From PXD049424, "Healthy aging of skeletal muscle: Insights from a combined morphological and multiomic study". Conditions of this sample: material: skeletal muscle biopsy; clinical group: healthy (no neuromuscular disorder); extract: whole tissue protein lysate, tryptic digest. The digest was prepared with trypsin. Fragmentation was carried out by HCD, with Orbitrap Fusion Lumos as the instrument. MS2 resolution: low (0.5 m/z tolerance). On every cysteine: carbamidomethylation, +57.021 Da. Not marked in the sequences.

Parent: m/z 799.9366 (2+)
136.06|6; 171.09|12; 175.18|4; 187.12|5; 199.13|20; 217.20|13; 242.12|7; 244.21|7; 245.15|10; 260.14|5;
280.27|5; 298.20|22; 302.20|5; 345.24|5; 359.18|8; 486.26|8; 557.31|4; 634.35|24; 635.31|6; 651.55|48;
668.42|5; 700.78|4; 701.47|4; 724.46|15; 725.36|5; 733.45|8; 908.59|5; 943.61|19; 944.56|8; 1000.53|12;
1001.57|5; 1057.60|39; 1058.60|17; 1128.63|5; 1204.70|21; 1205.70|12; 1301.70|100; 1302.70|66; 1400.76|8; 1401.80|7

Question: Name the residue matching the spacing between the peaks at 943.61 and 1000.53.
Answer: It works out to 56.92, which fits glycine (G) (residue mass 57.02).

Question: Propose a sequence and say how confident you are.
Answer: TPVPFGGPLVGGTFPR
Estimated probability: 99%
Other candidates: -

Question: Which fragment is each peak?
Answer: 175.18: y1 | 634.35: y6 | 733.45: y7 | 943.61: y9 | 1000.53: y10 | 1057.60: y11 | 1204.70: y12 | 1301.70: y13 | 651.55: y13(2+) | 1400.76: y14 | 700.78: y14(2+) | 199.13: b2 | 298.20: b3 | 280.27: b3-H2O | 171.09: a2 | 635.31: y6 M+1 | 944.56: y9 M+1 | 1001.57: y10 M+1 | 1058.60: y11 M+1 | 1205.70: y12 M+1 | 1302.70: y13 M+1 | 1401.80: y14 M+1

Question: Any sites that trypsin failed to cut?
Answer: It has none.